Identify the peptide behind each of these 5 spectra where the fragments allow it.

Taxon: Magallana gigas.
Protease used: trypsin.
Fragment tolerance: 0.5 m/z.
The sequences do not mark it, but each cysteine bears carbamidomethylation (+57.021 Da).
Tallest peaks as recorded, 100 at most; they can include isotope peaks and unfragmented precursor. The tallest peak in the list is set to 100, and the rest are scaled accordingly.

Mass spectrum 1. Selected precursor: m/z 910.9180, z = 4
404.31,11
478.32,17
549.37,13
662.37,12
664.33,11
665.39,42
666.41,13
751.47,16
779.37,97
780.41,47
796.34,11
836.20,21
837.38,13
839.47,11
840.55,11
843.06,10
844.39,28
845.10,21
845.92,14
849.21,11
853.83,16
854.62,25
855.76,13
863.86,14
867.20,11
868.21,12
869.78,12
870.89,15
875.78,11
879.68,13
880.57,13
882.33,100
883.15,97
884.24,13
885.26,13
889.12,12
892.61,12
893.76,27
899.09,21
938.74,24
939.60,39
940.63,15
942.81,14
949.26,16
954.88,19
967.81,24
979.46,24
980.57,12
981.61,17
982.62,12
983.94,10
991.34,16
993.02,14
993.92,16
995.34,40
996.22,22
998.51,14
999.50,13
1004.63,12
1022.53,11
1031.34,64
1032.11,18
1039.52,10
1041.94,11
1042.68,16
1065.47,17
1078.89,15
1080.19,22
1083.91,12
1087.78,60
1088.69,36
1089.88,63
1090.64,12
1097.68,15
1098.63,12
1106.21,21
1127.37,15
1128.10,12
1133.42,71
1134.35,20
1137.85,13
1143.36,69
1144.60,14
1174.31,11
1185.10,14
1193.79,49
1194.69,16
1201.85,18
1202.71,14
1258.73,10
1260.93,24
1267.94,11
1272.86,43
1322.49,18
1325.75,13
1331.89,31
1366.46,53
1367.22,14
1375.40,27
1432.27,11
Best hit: NVNGQDISGIVYDNYDDVEKFFESINFNCPK
How sure: very high
Modifications: only the fixed ones
Calculated mass: 3639.6464 Da
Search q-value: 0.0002
Fragment matches: 404.31 is y3 | 665.39 is y5 | 779.37 is y6 | 892.61 is y7 | 979.46 is y8 | 995.34 is y16²⁺ | 1133.42 is y18²⁺ | 1272.86 is y20²⁺ | 1143.36 is y29³⁺ | 998.51 is b10 | 1097.68 is b11 | 1193.79 is b21²⁺ | 1331.89 is b23²⁺ | 1375.40 is b24²⁺ | 666.41 is y5+i | 780.41 is y6+i | 980.57 is y8+i | 1098.63 is b11+i

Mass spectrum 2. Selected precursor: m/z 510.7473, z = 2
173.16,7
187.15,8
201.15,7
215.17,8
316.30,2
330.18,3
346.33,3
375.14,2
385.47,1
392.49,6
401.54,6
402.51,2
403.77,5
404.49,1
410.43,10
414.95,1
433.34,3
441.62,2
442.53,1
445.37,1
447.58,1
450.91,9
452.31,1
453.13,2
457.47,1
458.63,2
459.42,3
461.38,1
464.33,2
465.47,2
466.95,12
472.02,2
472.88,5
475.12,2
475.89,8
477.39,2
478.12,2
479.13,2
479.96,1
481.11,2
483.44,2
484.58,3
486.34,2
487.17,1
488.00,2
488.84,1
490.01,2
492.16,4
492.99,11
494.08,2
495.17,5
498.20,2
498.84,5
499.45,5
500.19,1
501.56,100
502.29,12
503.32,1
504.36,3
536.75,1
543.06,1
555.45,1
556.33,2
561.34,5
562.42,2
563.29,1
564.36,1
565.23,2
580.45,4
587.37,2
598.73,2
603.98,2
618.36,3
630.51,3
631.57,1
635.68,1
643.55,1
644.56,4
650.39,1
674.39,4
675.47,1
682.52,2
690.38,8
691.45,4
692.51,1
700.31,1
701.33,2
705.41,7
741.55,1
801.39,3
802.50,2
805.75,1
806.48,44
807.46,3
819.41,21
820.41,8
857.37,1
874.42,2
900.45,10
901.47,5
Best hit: DVTSNEEVK
How sure: high
Modifications: none
Calculated mass: 1019.4771 Da
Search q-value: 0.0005
Fragment matches: 504.36 is y4 | 705.41 is y6 | 806.48 is y7 | 215.17 is b2 | 316.30 is b3 | 874.42 is b8 | 187.15 is a2 | 501.56 is p-H2O²⁺ | 807.46 is y7+i

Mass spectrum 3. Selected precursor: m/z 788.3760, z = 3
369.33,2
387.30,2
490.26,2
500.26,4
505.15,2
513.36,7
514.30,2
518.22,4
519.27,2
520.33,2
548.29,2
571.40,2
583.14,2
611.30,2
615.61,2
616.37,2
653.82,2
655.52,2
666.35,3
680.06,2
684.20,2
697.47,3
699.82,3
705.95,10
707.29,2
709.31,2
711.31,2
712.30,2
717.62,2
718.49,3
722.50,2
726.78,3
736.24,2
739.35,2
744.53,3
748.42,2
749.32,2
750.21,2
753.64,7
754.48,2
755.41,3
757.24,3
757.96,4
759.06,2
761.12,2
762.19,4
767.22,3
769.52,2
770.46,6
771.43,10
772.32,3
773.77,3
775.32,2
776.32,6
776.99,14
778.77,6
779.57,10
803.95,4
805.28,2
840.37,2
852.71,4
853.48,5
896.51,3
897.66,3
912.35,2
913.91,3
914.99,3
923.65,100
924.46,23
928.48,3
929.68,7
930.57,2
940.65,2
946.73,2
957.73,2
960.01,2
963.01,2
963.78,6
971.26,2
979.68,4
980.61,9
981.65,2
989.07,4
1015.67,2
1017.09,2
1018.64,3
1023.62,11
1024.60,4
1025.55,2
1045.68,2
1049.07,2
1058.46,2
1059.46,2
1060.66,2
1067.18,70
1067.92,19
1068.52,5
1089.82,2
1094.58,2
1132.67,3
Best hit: VMSSLPELINHYSGQSDGLCR
How sure: very high
Modifications: only the fixed ones
Calculated mass: 2362.1046 Da
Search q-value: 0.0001
Fragment matches: 707.29 is y6 | 923.65 is y16²⁺ | 1023.62 is y18²⁺ | 1067.18 is y19²⁺ | 518.22 is b5 | 705.95 is y19-H2O³⁺ | 500.26 is b5-H2O

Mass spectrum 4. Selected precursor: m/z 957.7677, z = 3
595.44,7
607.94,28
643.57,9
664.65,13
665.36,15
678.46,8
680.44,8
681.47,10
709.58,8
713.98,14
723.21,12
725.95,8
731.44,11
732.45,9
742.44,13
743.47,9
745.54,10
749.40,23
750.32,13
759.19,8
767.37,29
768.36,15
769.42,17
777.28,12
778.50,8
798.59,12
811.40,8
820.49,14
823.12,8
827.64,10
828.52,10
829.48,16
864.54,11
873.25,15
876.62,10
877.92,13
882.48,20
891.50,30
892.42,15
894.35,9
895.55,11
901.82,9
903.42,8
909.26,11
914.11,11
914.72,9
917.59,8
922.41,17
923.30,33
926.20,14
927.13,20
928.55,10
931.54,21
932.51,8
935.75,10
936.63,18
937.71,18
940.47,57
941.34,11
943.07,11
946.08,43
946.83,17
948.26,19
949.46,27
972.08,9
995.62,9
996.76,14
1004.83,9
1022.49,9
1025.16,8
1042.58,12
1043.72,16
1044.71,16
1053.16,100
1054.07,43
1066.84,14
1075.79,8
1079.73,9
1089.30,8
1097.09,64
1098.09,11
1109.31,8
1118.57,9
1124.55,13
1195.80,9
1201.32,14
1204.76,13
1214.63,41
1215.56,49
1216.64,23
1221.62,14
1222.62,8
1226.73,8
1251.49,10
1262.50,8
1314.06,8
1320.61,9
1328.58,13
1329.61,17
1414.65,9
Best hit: QTTDSFSPGTGSMM(+15.99)VNPYPDFFTSLK
How sure: low
Other candidates: QTTDSFSPGTGSM(+15.99)MVNPYPDFFTSLK [low]
Positional isomers that this scan does not fully resolve.
Fragment matches (top candidate): 595.44 is y5 | 742.44 is y6 | 1214.63 is y10 | 1328.58 is y11 | 1053.16 is y19²⁺ | 767.37 is b7 | 1022.49 is b10 | 829.48 is b16²⁺ | 877.92 is b17²⁺ | 903.42 is b9-H2O | 768.36 is b7+i

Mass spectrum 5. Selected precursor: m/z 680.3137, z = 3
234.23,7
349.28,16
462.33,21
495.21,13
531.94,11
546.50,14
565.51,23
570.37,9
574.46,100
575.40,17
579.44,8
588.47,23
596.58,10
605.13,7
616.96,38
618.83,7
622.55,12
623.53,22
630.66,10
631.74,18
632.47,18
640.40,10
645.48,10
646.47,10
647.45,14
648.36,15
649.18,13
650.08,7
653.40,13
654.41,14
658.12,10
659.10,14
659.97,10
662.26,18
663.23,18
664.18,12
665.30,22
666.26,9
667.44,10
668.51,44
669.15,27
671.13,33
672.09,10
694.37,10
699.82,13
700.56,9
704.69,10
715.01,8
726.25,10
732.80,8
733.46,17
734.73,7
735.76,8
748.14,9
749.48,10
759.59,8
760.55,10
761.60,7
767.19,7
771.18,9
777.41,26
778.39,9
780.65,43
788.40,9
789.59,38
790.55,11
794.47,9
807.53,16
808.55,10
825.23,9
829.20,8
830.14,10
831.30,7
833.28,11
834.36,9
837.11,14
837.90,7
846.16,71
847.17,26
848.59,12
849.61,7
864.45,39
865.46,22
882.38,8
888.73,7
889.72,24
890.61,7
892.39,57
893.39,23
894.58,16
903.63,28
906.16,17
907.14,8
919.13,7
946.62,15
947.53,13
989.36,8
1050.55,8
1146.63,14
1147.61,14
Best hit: HEFSFEDPWGMTLLDSK
How sure: very high
Modifications: none
Calculated mass: 2037.9142 Da
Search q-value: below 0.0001
Fragment matches: 234.23 is y2 | 349.28 is y3 | 462.33 is y4 | 807.53 is y7 | 864.45 is y8 | 1050.55 is y9 | 1147.61 is y10 | 574.46 is y10²⁺ | 648.36 is b5 | 777.41 is b6 | 892.39 is b7 | 989.36 is b8 | 495.21 is b8²⁺ | 588.47 is b9²⁺ | 616.96 is b10²⁺ | 732.80 is b12²⁺ | 789.59 is b13²⁺ | 846.16 is b14²⁺ | 903.63 is b15²⁺ | 579.44 is b9-H2O²⁺ | 780.65 is b13-H2O²⁺ | 778.39 is b6+i | 808.55 is y7+i | 865.46 is y8+i | 893.39 is b7+i